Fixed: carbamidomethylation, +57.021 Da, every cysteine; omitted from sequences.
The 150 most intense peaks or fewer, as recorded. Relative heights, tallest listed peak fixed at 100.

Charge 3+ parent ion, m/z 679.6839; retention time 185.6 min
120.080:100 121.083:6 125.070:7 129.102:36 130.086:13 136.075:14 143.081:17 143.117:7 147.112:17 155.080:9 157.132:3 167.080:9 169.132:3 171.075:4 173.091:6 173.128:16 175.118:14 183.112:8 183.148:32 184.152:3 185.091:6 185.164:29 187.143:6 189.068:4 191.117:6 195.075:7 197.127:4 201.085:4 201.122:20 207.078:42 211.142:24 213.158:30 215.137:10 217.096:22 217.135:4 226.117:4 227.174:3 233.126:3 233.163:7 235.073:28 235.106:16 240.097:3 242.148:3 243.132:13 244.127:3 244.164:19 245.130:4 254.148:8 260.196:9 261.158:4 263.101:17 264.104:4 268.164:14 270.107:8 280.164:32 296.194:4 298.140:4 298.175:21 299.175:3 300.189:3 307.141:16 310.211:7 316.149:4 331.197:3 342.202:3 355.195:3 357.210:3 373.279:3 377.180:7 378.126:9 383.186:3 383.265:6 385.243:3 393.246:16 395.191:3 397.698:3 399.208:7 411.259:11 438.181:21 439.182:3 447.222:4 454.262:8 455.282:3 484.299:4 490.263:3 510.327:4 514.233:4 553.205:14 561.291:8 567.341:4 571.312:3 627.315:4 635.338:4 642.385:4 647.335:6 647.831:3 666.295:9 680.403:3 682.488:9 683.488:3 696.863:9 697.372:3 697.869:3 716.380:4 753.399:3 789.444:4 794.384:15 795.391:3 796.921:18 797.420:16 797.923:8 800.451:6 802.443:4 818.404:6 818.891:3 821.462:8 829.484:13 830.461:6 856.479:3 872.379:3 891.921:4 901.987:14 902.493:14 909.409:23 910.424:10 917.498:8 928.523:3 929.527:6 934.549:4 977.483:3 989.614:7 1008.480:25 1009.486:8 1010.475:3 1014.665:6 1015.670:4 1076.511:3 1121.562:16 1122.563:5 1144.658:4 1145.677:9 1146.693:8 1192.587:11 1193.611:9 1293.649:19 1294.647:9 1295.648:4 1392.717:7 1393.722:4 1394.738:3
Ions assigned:
m/z 129.102: y1-H2O
m/z 130.086: y1-NH3
m/z 147.112: y1
m/z 171.075: b2-CH4SO
m/z 207.078: a2
m/z 235.073: b2
m/z 280.164: SPL-H2O internal
m/z 298.175: SPL internal
m/z 299.175: SPL internal isotope
m/z 300.189: SIV internal
m/z 307.141: y2
m/z 357.210: DKI internal
m/z 385.243: IVTA internal
m/z 397.698: y6++
m/z 411.259: PLSI internal
m/z 438.181: y3
m/z 439.182: y3 isotope
m/z 510.327: PLSIV internal
m/z 514.233: b5-H2O
m/z 553.205: y4
m/z 561.291: y9++
m/z 627.315: b6-H2O
m/z 647.335: y11++
m/z 647.831: y11++ isotope
m/z 666.295: y5
m/z 696.863: y12++
m/z 697.372: y12++ isotope
m/z 697.869: y12++ 2nd isotope
m/z 753.399: y13++
m/z 794.384: y6
m/z 795.391: y6 isotope
m/z 796.921: y14++
m/z 797.420: y14++ isotope
m/z 797.923: y14++ 2nd isotope
m/z 901.987: y16++
m/z 902.493: y16++ isotope
m/z 909.409: y7
m/z 1008.480: y8
m/z 1009.486: y8 isotope
m/z 1121.562: y9
m/z 1122.563: y9 isotope
m/z 1192.587: y10
m/z 1293.649: y11
m/z 1294.647: y11 isotope
m/z 1295.648: y11 2nd isotope
m/z 1392.717: y12
m/z 1393.722: y12 isotope
Suggested sequence: M(+15.99)SPLSIVTALVDKIDMCK (near certain)
Bond coverage: 15 of 17 | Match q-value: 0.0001 | Species: Homo sapiens | Measured neutral mass: 2036.030 Da

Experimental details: Organisms in this study: Homo sapiens and Mus musculus. Sample conditions: material: iPSC-derived cardiomyocytes; time: day 115 of differentiation; extract: mitochondria-enriched protein extract. Enzyme: trypsin. The experiment used Q Exactive as its mass spectrometer.